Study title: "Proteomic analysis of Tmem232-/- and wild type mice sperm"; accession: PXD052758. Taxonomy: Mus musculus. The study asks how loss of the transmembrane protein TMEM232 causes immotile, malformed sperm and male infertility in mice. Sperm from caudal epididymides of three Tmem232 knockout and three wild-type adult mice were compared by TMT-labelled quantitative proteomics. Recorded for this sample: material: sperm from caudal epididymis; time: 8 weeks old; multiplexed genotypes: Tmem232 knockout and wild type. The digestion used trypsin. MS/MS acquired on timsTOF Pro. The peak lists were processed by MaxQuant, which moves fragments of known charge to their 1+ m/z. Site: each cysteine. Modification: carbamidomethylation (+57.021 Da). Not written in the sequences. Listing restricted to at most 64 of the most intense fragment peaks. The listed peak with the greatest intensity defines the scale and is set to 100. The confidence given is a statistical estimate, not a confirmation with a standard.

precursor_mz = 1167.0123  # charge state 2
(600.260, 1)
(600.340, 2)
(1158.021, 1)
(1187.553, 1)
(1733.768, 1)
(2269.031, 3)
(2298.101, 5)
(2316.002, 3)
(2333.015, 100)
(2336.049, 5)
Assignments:
- 1158.021: precursor-H2O++
- 2333.015: precursor
Putative peptide: RYTM(ox)GDAPDYDQSQWLNEK (low)
Precursor neutral mass: 2332.010 Da